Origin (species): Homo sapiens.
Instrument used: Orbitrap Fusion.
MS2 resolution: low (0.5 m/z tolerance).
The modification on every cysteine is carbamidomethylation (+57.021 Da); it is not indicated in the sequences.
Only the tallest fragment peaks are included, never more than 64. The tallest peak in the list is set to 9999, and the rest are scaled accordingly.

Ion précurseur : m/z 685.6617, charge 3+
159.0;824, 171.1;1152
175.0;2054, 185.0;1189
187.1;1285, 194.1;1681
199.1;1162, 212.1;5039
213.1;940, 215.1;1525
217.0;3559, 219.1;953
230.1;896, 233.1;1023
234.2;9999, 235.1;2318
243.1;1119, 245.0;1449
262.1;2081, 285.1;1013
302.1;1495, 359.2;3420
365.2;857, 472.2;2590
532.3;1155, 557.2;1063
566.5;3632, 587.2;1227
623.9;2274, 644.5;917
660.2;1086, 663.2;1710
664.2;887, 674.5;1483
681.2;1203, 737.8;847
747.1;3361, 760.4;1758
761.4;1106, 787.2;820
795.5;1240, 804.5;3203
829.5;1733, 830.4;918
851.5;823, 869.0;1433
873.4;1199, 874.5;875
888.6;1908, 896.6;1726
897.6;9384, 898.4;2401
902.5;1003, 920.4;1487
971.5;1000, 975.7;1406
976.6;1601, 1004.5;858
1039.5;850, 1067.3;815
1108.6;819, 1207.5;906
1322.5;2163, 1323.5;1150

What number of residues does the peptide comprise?
Peptide length = 17 residues.

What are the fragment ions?
212.1 y2 +GK[+8.0142]
359.2 y3 +F
472.2 y4 +L
587.2 y5 +D
566.5 y9++
623.9 y10++ +D
681.2 y11++ +D
747.1 y12++ +M
804.5 y13++ +D
869.0 y14++ +E
897.6 y15++ +G
262.1 b2 +NF
194.1 y2-H2O
245.0 b2-NH3
302.1 b3-NH3
234.2 a2

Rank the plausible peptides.
NFGEDMDDER[+10.0083]LK[+8.0142]DLFGK[+8.0142] (near certain, 99%)

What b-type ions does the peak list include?
b2.

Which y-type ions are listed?
y2, y3, y4, y5, y9, y10, y11, y12, y13, y14 and y15.